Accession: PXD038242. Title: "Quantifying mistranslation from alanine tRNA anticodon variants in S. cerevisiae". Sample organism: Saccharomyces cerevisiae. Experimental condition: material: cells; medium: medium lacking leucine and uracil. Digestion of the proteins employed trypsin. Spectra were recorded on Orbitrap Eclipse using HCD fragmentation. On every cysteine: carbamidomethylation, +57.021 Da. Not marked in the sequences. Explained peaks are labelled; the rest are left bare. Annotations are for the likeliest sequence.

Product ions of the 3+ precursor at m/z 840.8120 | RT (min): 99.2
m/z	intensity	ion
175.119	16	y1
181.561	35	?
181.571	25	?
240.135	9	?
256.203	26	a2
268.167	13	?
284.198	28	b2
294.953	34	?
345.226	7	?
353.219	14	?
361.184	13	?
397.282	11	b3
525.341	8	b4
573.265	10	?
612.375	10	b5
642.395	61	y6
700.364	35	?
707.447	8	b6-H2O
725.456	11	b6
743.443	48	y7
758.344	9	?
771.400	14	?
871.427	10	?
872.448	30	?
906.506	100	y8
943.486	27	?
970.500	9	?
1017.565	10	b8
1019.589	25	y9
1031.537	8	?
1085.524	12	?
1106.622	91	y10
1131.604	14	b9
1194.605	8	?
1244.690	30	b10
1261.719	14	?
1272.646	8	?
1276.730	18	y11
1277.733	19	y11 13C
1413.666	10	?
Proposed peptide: K[Acetyl]IIQSLYENLK[Acetyl]SIYTPASLVR
Conf.: 90%
Modified residues: acetylation on K1 and acetylation on K11 | Calculated mass: 2519.3999 Da | Precursor error: +5.6 ppm | Share of listed intensity explained: 60% | Species: Saccharomyces cerevisiae